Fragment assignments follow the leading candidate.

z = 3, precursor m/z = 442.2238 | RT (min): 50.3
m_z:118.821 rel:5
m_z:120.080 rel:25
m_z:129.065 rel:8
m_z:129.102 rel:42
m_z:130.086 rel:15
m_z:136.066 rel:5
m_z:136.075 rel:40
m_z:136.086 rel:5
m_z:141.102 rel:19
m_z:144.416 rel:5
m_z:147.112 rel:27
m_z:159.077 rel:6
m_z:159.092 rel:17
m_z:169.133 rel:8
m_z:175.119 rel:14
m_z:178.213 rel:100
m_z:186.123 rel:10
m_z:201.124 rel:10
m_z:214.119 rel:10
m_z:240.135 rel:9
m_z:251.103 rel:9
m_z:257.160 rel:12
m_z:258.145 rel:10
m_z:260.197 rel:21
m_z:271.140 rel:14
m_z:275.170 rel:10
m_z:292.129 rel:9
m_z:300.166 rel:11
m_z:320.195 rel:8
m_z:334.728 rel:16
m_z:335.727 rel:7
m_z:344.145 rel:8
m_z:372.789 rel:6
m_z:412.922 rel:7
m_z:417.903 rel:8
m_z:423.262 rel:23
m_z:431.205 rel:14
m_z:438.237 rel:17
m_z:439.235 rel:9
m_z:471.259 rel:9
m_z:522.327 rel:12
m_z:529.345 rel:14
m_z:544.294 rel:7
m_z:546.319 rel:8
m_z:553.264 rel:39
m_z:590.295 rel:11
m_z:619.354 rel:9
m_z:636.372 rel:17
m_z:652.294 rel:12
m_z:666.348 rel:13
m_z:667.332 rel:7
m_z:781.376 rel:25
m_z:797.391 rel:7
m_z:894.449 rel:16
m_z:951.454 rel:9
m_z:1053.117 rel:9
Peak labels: 129.102 is y1-H2O; 130.086 is y1-NH3; 136.075 is imm Y; 147.112 is y1; 257.160 is y2-H2O; 258.145 is y2-NH3; 275.170 is y2; 344.145 is internal DID; 431.205 is b3; 438.237 is y3; 471.259 is internal K(+114.04)ID; 544.294 is b4; 553.264 is y4; 666.348 is y5; 781.376 is y6; 894.449 is y7
Putative peptide: MGK(+114.04)IDIDYQK - secure, 99%
Molecular formula: C57H93N15O19S; Theoretical neutral mass: 1323.6493 Da; Explained intensity: 37%; Bonds covered: 7 of 9; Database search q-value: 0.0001; Protein match: Splicing factor 3B subunit 2 (SF3B2, Q13435); Measured neutral mass: 1323.650 Da; Stretches of unproven order: M1-K3

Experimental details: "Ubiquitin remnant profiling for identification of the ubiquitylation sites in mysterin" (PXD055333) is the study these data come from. Derived from Homo sapiens. HEK293T lysates trypsin-digested; K-ε-GG ubiquitin remnant peptides enriched (PTMScan kit); EASY-nLC 1200 C18 120-min gradient; Orbitrap Fusion Lumos DDA, HCD 30%. Sample details: strain: HEK293T; material: cells; genotype: mysterin RING finger mutant (H4014N) overexpression; extract: K-ε-GG ubiquitin remnant peptide enrichment. Protein cleavage by trypsin. Acquisition: HCD on Orbitrap Fusion Lumos.